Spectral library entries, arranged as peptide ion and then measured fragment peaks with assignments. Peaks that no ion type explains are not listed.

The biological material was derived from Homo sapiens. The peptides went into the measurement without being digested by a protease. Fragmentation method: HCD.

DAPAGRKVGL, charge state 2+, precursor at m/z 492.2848
132.10; 3.92 [y1]
141.10; 17.07 [internal-AP-28]
159.08; 76.81 [a2]
169.10; 5.24 [internal-AP]
187.07; 13.40 [b2]
189.12; 6.54 [y2]
284.12; 3.43 [b3]
390.74; 11.70 [y8-17^2+]
399.25; 100.00 [y8^2+]
416.29; 3.69 [y4]
434.77; 8.70 [y9^2+]
609.38; 4.82 [internal-PAGRKV]
629.41; 36.21 [y6]
700.45; 79.93 [y7]
797.50; 72.02 [y8]
Certainty: firm, 99%

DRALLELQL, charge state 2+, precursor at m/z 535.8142
101.07; 18.80 [imm. Q]
102.05; 9.00 [imm. E]
132.10; 15.70 [y1]
242.15; 29.05 [y2-18]
243.13; 18.76 [y2-17]
343.17; 5.65 [b3]
456.26; 19.68 [b4]
569.34; 37.33 [b5]
670.39; 30.15 [a6]
698.38; 100.00 [b6]
783.47; 22.83 [a7]
811.47; 15.54 [b7]
939.53; 5.57 [b8]
Certainty: good, 95%